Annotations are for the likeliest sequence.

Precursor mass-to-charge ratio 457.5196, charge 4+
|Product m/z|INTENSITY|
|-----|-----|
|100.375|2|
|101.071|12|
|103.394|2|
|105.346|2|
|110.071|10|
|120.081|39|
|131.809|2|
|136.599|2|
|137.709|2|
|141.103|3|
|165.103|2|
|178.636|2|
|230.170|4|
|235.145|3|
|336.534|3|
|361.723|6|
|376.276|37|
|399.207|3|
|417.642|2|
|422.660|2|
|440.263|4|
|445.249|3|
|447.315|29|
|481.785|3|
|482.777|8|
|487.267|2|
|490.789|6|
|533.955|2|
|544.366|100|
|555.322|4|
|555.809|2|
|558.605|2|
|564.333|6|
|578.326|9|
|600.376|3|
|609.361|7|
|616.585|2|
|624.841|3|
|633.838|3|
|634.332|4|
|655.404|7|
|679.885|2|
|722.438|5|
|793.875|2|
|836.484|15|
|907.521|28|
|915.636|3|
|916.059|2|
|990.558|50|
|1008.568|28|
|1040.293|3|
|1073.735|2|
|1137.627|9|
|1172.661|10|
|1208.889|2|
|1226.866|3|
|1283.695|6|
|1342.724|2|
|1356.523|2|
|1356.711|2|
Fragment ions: [(544.37, "y3"), (990.56, "b7-H2O"), (120.08, "imm. F"), (376.28, "y1"), (447.32, "y2"), (1008.57, "b7"), (907.52, "b6"), (836.48, "b5"), (101.07, "imm. Q"), (110.07, "imm. H"), (578.33, "b8++"), (1137.63, "b8-H2O"), (655.40, "y4-NH3"), (609.36, "b3"), (1283.70, "b9"), (361.72, "b4++"), (722.44, "b4"), (230.17, "intact tag"), (633.84, "b9-NH3++")]
Peptide call: [TMT6plex]-IEHLNATFQPAK[TMT6plex] 99%
Mods: a TMT 6/10/11-plex tag on the N-terminus and a TMT 6/10/11-plex tag on K12
Elemental formula: C78[13C]8H137N19[15N]2O22
Intensity explained: 77%
Bond coverage: 9 of 11
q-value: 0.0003
Organism: Mus musculus
Measured neutral mass: 1826.049 Da

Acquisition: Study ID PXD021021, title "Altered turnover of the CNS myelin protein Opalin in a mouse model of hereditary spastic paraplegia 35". The origin of the sample is Mus musculus. The protein sample was treated with trypsin for digestion. Spectra were acquired on LTQ Orbitrap Velos. Fragment m/z values are singly charged equivalents where a charge could be assigned, and as recorded otherwise.